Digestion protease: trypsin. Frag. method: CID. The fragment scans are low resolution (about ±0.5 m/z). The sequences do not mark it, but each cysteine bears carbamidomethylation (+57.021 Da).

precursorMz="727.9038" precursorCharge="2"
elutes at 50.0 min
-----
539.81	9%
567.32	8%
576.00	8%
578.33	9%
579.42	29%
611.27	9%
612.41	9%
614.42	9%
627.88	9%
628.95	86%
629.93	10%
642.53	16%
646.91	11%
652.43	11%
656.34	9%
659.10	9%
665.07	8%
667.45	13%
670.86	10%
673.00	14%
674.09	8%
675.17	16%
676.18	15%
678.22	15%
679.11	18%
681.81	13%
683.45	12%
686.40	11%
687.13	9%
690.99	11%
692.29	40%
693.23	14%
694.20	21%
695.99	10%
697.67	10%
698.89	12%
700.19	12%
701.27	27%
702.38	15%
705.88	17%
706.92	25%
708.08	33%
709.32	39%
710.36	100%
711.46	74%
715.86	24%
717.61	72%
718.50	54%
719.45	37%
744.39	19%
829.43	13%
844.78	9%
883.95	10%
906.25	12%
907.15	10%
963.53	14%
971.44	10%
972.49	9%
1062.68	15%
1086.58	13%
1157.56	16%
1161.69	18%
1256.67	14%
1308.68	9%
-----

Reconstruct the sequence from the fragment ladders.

The precursor ion (m/z 727.9038, charge 2+) has a neutral mass of 1453.793 Da.

Starting from water plus a proton (19.018), the y series reads from the C-terminus:
y ion 744.39: +725.37 = an unresolved gap
y ion 971.44: +227.05 = possibly A + R, or K/Q + V, or L/I + N
y ion 1086.58: +115.14 = D
y ion 1157.56: +70.98 = A
y ion 1256.67: +99.11 = V
MH+ minus the last y ion: 198.13 = possibly P + T, or V + V

b ions read from the N-terminal end; the starting point is a proton (1.007):
b ion 963.53: +962.52 = an unresolved gap
b ion 1062.68: +99.15 = V
b ion 1161.69: +99.01 = V
b ion 1308.68: +146.99 = F
Gap between the last b ion and the whole peptide (MH+, less water): 128.11 = K/Q

Given the precursor mass, the b ion at 963.53 and the y ion at 744.39 break bonds that are 252.11 apart: possibly D + H

What the steps support is {198.13}VAD{227.05}{252.11}VVF(K/Q); they leave the rest open.

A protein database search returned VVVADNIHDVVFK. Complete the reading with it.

198.13: VV, 198.137 by calculation
227.05: NI, 227.127 by calculation
252.11: HD, 252.086 by calculation
Calculated mass 1453.793 Da; observed 1453.793 Da.

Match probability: 99%
Annotation: 744.39 -> y(6), 971.44 -> y(8), 1086.58 -> y(9), 1157.56 -> y(10), 579.42 -> y(10)++, 1256.67 -> y(11), 628.95 -> y(11)++, 963.53 -> b(9), 1062.68 -> b(10), 1161.69 -> b(11), 1308.68 -> b(12)